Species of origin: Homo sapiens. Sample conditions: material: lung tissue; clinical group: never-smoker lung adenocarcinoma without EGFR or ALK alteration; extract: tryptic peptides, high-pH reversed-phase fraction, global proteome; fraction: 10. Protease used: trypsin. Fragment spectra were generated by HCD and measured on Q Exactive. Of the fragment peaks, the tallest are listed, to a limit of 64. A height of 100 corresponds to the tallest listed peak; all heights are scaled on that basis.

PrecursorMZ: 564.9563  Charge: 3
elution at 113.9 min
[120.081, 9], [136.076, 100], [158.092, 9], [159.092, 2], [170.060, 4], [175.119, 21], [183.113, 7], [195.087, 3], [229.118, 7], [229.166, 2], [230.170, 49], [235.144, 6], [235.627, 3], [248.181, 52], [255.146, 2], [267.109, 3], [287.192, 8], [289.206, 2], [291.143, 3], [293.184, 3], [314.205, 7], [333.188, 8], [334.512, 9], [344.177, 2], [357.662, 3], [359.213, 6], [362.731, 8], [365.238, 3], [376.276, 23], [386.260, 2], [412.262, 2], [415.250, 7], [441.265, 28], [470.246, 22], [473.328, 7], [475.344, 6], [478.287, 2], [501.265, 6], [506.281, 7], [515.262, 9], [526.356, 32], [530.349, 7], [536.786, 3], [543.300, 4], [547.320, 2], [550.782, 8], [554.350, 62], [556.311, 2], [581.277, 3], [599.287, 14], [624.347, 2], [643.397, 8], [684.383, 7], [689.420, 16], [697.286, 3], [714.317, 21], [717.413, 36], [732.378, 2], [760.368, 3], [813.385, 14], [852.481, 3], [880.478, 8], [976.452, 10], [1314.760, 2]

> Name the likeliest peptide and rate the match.
[TMT6plex]-GPGLYYVDEHGTR
Certainty: 99%
Next best: -

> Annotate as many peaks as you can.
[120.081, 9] unknown, [136.076, 100] Imm-Y, [158.092, 9] y1-NH3, [159.092, 2] unknown, [170.060, 4] unknown, [175.119, 21] y1, [183.113, 7] unknown, [195.087, 3] internal HG, [229.118, 7] unknown, [229.166, 2] unknown, [230.170, 49] tag ion, [235.144, 6] unknown, [235.627, 3] y4²⁺, [248.181, 52] unknown, [255.146, 2] unknown, [267.109, 3] internal EH, [287.192, 8] b1, [289.206, 2] unknown, [291.143, 3] y5-H2O²⁺, [293.184, 3] unknown, [314.205, 7] unknown, [333.188, 8] y3, [334.512, 9] unknown, [344.177, 2] unknown, [357.662, 3] y6²⁺, [359.213, 6] unknown, [362.731, 8] unknown, [365.238, 3] unknown, [376.276, 23] unknown, [386.260, 2] unknown, [412.262, 2] unknown, [415.250, 7] unknown, [441.265, 28] b3, [470.246, 22] y4, [473.328, 7] unknown, [475.344, 6] unknown, [478.287, 2] unknown, [501.265, 6] unknown, [506.281, 7] unknown, [515.262, 9] unknown, [526.356, 32] a4, [530.349, 7] unknown, [536.786, 3] unknown, [543.300, 4] unknown, [547.320, 2] unknown, [550.782, 8] unknown, [554.350, 62] b4, [556.311, 2] unknown, [581.277, 3] y5-H2O, [599.287, 14] y5, [624.347, 2] unknown, [643.397, 8] unknown, [684.383, 7] unknown, [689.420, 16] a5, [697.286, 3] y6-NH3, [714.317, 21] y6, [717.413, 36] b5, [732.378, 2] unknown, [760.368, 3] unknown, [813.385, 14] y7, [852.481, 3] a6, [880.478, 8] b6, [976.452, 10] y8, [1314.760, 2] unknown

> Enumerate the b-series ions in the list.
b1, b3, b4, b5 and b6.

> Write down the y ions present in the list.
y1, y3, y4, y5, y6, y7 and y8.

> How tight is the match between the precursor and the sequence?
The m/z calculates to 564.9563, so the error is 0.0 ppm.